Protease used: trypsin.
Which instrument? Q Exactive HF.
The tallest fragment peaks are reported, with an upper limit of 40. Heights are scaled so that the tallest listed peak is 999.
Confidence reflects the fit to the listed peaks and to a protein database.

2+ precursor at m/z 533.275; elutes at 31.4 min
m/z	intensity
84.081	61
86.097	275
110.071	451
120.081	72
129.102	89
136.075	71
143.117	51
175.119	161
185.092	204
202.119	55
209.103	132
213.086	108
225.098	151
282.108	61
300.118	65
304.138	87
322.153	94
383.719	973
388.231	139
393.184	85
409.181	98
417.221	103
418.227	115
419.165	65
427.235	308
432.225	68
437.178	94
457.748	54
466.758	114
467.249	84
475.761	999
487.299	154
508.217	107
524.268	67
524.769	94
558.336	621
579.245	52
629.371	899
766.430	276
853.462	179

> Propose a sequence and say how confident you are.
DPSHAAVVNR - 99%

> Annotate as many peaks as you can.
immonium H: 110.071
y1: 175.119
a2: 185.092
int HA: 209.103
b2: 213.086
int SH: 225.098
b3-H2O: 282.108
b3: 300.118
int PSH-H2O: 304.138
int PSH: 322.153
y7^2: 383.719
y3: 388.231
int PSHA: 393.184
a4: 409.181
y8-H2O^2: 418.227
b4-H2O: 419.165
y8^2: 427.235
b4: 437.178
y9-H2O^2: 466.758
y9-NH3^2: 467.249
y9^2: 475.761
y4: 487.299
b5: 508.217
precursor-H2O^2: 524.268
y5: 558.336
b6: 579.245
y6: 629.371
y7: 766.430
y8: 853.462

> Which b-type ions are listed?
b2, b3, b4, b5 and b6.

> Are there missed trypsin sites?
No site was missed.

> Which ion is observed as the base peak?
m/z 475.761 is due to y9^2, that is, the last 9 residues (PSHAAVVNR), charge 2+.

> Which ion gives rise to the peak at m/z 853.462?
The peak at m/z 853.462 is assigned to y8, which represents the last 8 residues (SHAAVVNR), charge 1+.